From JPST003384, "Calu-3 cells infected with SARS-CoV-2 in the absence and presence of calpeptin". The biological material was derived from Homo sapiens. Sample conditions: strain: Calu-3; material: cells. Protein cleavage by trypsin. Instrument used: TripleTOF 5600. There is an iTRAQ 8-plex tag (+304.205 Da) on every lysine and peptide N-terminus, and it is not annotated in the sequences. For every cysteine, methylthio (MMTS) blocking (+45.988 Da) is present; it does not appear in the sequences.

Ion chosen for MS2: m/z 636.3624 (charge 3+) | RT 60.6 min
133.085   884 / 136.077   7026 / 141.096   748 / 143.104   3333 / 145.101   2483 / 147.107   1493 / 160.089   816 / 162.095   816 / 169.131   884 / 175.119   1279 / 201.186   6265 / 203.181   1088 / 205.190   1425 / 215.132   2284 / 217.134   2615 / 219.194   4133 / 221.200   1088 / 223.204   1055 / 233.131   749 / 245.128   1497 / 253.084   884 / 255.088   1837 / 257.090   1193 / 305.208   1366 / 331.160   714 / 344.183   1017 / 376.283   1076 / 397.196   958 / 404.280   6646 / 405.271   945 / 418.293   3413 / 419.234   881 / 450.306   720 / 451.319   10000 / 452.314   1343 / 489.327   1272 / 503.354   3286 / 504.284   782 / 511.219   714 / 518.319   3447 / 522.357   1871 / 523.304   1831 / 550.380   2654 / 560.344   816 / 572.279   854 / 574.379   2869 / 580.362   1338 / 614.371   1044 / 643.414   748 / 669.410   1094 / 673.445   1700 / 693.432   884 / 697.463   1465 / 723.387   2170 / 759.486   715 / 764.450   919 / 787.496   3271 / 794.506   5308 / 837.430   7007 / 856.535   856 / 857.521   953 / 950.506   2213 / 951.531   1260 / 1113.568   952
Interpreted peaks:
- 451.319: y1 +K
- 550.380: y2 +V
- 697.463: y3 +F
- 794.506: y4 +P
- 404.280: b1 +V
- 503.354: b2 +V
- 574.379: b3 +A
- 723.387: b4 +C
- 837.430: b5 +N
- 950.506: b6 +L
- 1113.568: b7 +Y
- 376.283: a1
- 217.134: int. PF-CO
- 245.128: int. PF
- 136.077: Y immonium
ID: VVACNLYPFVK
Est. probability: 0.99
PTMs: only the fixed ones
Calculated mass: 1906.0670 Da
Protein match: Bifunctional purine biosynthesis protein ATIC (ATIC, P31939)
Stretches of unproven order: none